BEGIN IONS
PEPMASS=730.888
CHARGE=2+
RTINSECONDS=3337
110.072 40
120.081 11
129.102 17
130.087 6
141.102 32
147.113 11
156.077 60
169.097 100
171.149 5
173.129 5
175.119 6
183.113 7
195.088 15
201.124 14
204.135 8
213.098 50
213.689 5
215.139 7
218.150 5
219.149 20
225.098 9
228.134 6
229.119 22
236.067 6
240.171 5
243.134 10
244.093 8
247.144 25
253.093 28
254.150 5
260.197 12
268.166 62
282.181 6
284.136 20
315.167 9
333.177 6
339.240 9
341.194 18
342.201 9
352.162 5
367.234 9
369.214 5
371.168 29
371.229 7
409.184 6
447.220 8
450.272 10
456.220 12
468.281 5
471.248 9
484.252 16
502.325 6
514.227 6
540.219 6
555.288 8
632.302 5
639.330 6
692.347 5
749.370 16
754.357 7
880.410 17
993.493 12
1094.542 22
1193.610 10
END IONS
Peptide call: PAVVTIMGHVDHGK (0.99)
Modified residues: none; Calculated monoisotopic mass: 1459.7606 Da; Explained intensity: 57%; Cleavages seen: 12 of 13; Protein match: Translation initiation factor IF-2 (infB, P65133); Protein positions: 209-222; Taxon: Staphylococcus aureus; Neutral mass: 1459.761 Da
Identified fragments:
| m/z | ion |
|---|---|
| 110.07 | imm H |
| 129.10 | y1-H2O |
| 130.09 | y1-NH3 |
| 141.10 | a2 |
| 147.11 | y1 |
| 169.10 | b2 |
| 173.13 | internal VT-CO |
| 183.11 | internal VT-H2O |
| 195.09 | internal GH |
| 201.12 | internal VT |
| 204.14 | y2 |
| 215.14 | internal TI |
| 225.10 | internal DH-CO |
| 240.17 | a3 |
| 253.09 | internal DH |
| 268.17 | b3 |
| 339.24 | a4 |
| 341.19 | y3 |
| 352.16 | internal HVD |
| 367.23 | b4 |
| 371.23 | internal AVVT |
| 409.18 | internal GHVD |
| 450.27 | b5-H2O |
| 456.22 | y4 |
| 468.28 | b5 |
| 555.29 | y5 |
| 692.35 | y6 |
| 749.37 | y7 |
| 880.41 | y8 |
| 993.49 | y9 |
| 1094.54 | y10 |
| 1193.61 | y11 |

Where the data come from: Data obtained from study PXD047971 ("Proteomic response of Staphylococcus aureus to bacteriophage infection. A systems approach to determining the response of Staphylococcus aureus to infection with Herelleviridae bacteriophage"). The sample was prepared from Staphylococcus aureus. Sample conditions: strain: SA191REV (sequence type 239); material: cells; medium: LB. Digestion was done with trypsin. Instrument = Q Exactive HF.